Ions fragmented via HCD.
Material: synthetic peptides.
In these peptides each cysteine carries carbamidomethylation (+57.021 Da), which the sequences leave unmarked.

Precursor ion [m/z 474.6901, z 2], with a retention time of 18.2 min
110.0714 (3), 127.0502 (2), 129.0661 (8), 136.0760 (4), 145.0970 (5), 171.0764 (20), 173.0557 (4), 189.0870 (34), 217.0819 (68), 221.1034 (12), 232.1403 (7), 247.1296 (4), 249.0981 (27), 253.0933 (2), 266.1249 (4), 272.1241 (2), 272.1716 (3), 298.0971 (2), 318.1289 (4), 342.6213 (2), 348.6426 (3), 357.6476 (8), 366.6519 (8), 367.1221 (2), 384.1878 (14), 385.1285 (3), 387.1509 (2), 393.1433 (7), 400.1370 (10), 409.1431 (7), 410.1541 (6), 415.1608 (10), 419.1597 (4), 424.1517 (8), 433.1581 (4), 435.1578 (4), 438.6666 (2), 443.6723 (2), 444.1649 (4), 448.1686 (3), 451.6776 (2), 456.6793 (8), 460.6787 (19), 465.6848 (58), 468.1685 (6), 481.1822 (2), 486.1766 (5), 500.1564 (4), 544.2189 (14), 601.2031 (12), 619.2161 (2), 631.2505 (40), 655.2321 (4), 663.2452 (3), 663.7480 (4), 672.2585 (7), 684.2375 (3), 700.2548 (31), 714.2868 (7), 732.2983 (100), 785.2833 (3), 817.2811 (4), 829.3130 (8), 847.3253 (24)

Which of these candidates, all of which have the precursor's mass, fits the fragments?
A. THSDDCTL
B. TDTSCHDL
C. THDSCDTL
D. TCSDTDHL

B.

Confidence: almost certain, 99%
Peak labels: 247.1296 = y2; 384.1878 = y3; 544.2189 = y4; 631.2505 = y5; 732.2983 = y6; 366.6519 = y6++; 847.3253 = y7; 217.0819 = b2; 318.1289 = b3; 817.2811 = b7; 409.1431 = b7++; 714.2868 = y6-H2O; 357.6476 = y6-H2O++; 829.3130 = y7-H2O; 415.1608 = y7-H2O++; 387.1509 = b4-H2O; 684.2375 = b6-H2O; 342.6213 = b6-H2O++; 400.1370 = b7-H2O++; 189.0870 = a2; 465.6848 = parent-H2O++; 253.0933 = internal HD; 298.0971 = internal CH; 385.1285 = internal SCH; 486.1766 = internal TSCH; 500.1564 = internal SCHD; 110.0714 = Imm-H